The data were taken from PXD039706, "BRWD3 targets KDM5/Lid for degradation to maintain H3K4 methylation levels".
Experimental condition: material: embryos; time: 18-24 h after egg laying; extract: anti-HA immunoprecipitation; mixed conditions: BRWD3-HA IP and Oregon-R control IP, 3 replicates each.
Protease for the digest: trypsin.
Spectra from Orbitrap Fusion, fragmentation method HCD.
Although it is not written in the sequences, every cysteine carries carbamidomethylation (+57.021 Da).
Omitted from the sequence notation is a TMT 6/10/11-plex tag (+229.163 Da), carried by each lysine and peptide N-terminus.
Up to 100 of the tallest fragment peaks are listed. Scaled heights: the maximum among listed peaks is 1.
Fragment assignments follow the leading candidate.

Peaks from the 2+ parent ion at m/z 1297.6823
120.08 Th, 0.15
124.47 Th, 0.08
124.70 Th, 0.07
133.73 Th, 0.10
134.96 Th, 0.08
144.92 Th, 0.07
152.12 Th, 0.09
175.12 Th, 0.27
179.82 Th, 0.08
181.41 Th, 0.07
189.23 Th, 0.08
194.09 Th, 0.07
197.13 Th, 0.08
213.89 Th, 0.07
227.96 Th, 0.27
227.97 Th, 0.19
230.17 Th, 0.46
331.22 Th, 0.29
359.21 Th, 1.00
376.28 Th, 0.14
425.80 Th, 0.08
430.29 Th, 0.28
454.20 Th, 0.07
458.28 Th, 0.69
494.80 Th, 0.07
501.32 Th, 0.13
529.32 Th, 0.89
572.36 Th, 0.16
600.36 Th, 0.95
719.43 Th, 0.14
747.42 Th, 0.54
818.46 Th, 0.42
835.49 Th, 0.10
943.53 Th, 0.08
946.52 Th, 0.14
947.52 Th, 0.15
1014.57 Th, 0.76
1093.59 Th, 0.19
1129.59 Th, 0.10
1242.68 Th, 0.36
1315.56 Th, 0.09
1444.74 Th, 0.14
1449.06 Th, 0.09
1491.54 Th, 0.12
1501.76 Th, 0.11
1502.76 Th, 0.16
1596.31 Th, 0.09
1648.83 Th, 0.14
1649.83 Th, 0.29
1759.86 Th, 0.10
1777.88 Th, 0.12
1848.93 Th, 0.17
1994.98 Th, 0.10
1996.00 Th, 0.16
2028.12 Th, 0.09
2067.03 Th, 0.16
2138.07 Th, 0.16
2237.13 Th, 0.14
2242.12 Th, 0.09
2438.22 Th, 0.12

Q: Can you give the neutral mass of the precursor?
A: With 1.00728 as the proton mass, (m/z − 1.00728) × 2 = 2593.350 Da.

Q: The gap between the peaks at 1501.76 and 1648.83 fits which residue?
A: The gap amounts to 147.07; the matching residue is phenylalanine (F) at residue mass 147.07.

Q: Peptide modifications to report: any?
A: No modification to report.

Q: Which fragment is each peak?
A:
120.08  immonium F
175.12  y(1)
230.17  whole tag
331.22  a(1)
359.21  b(1)
430.29  a(2)
458.28  b(2)
501.32  a(3)
529.32  b(3)
572.36  a(4)
600.36  b(4)
719.43  a(5)
747.42  b(5)
818.46  b(6)
943.53  y(8)
946.52  b(7)
947.52  b(7) iso1
1014.57  y(9)
1093.59  b(8)
1129.59  y(10)
1242.68  y(11)
1444.74  y(13)
1501.76  y(14)
1502.76  y(14) iso1
1648.83  y(15)
1759.86  y(16)-NH3
1994.98  y(18)
1996.00  y(18) iso1

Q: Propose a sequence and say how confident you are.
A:
  EVAAFAQFGSDLDAATQQLLNR [0.90]

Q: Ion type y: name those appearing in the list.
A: y1, y8, y9, y10, y11, y13, y14, y15 and y18.

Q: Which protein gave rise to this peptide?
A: ATP synthase subunit alpha, mitochondrial (blw, P35381), residues 441 to 462.

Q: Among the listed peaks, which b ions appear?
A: b1, b2, b3, b4, b5, b6, b7 and b8.

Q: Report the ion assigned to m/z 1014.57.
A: It is y(9) at m/z 1014.57: the last 9 residues (AATQQLLNR), charge 1+.